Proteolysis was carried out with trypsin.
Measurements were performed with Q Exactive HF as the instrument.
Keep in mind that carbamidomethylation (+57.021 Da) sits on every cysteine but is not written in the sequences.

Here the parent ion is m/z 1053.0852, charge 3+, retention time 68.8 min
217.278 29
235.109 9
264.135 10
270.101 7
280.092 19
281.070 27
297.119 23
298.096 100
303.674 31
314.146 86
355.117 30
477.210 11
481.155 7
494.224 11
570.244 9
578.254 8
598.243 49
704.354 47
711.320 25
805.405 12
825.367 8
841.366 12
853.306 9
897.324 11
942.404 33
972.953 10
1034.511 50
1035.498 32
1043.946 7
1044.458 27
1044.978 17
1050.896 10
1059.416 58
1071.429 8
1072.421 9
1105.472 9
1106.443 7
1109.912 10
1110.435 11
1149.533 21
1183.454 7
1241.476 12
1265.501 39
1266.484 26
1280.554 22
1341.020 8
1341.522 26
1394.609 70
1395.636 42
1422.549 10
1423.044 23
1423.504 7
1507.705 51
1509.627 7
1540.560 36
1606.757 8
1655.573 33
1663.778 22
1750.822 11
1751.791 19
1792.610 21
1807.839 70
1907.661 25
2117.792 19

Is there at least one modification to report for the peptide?
Negative.

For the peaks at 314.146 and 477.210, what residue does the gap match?
Observed difference: 163.064. Matching residue: tyrosine (Y). Residue mass: 163.063.

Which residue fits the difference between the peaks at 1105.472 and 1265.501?
The gap equals 160.029 and corresponds to cysteine (C) with carbamidomethylation, which has a residue mass of 160.031.

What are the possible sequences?
  NAQYAEDFTPLDHDCDCYTCQNYTR (very strong)

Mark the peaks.
841.366 (y6), 942.404 (y7), 1105.472 (y8), 1265.501 (y9), 1540.560 (y11), 1655.573 (y12), 1907.661 (y14), 2117.792 (y16), 1059.416 (y16++), 1109.912 (y17++), 1183.454 (y18++), 1341.020 (y21++), 1422.549 (y22++), 314.146 (b3), 477.210 (b4), 1050.896 (y16-NH3++), 297.119 (b3-NH3), 578.254 (internal PLDHD), 1423.044 (y22++ iso1)
Probably co-isolated: CHGSGVINMDTQTPLGMMR, 2+, precursor 1052.97. Ions: 298.096 (b2), 355.117 (b3), 494.224 (y4), 598.243 (b6), 704.354 (y6), 711.320 (b7), 805.405 (y7), 825.367 (b8), 1034.511 (y9), 1071.429 (b10), 1149.533 (y10), 1507.705 (y13), 1750.822 (y16), 1807.839 (y17)